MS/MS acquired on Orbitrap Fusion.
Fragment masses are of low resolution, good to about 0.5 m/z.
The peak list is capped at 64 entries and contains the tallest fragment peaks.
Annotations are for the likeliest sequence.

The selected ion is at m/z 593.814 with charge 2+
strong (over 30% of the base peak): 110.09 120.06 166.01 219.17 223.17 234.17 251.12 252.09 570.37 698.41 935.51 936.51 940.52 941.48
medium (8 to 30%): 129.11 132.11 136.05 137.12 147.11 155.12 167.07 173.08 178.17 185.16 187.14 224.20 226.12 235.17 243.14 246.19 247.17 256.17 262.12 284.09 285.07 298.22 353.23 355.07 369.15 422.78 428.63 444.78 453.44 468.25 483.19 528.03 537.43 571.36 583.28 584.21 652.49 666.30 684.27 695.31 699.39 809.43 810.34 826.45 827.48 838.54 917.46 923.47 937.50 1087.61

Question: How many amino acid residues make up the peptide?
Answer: Length: 10 residues.

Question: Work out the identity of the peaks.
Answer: 120.06 (imm(F)), 185.16 (y1+), 219.17 (a2+), 247.17 (b2+), 256.17 (y2+), 369.15 (y3+), 483.19 (y4+), 570.37 (y5+), 571.36 (y5+ iso1), 698.41 (y6+), 699.39 (y6+ iso1), 809.43 (y7-NH3+), 826.45 (y7+), 827.48 (y7+ iso1), 923.47 (y8-NH3+), 940.52 (y8+), 941.48 (y8+ iso1), 1087.61 (y9+)

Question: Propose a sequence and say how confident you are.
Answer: VFNQQSNLAR[Label:13C(6)15N(4)] - firm

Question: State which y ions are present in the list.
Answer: y1, y2, y3, y4, y5, y6, y7, y8 and y9.

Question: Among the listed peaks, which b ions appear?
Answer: b2.

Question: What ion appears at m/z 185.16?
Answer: The signal at m/z 185.16 is annotated y1+: the last residue (R), charge 1+.